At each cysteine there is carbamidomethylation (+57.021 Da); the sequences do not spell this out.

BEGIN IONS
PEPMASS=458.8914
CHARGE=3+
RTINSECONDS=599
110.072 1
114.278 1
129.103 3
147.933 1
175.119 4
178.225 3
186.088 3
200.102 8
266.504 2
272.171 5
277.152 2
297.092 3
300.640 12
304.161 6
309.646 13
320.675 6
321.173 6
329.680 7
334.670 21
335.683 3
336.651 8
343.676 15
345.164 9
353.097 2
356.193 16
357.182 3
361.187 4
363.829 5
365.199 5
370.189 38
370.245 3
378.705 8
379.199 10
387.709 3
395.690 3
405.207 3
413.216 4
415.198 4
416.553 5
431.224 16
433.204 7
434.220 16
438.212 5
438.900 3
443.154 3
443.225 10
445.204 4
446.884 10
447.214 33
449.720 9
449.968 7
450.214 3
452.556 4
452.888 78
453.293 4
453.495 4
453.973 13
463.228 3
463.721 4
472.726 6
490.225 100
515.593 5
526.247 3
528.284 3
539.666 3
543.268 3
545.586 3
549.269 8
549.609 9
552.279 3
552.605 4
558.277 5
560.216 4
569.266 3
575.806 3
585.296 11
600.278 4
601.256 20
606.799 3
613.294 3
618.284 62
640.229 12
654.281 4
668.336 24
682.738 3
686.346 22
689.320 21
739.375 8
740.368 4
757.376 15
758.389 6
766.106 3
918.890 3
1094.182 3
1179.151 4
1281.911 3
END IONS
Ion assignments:
- 490.225: y4
- 452.888: precursor-18(3+)
- 618.284: y5
- 370.189: b9-18(2+)
- 668.336: b8-18
- 686.346: b8
- 689.320: y6
- 334.670: b8-18(2+)
- 601.256: y5-17
- 434.220: b10-18(2+)
- 431.224: b5
- 343.676: b8(2+)
- 757.376: b9
- 309.646: y5(2+)
- 300.640: y5-18(2+)
- 585.296: b7
- 379.199: b9(2+)
- 443.225: b10(2+)
- 345.164: y6(2+)
- 739.375: b9-18
- 336.651: y6-17(2+)
- 200.102: internal-AQ
- 433.204: y3
- 304.161: y2
- 472.726: y9(2+)
- 463.721: y9-18(2+)
- 175.119: y1
- 413.216: b5-18
- 415.198: y3-18
- 600.278: y5-18
- 186.088: internal-QG
- 395.690: y7(2+)
- 606.799: y12-18(2+)
- 528.284: b6
- 463.228: b11-17(2+)
Leading candidate: SGKSAPGTAQGEER (99%)
Elemental formula: C54H91N19O23
Mass error: -0.8 ppm
Intensity explained: 66%
Observed mass: 1373.652 Da
Residues the ladder does not order: S1-A5

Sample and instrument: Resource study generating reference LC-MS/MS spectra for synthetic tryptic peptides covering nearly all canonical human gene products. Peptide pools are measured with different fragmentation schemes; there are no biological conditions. The sample: run type: standard. Peptides were fragmented with HCD. The sample consists of synthetic peptides.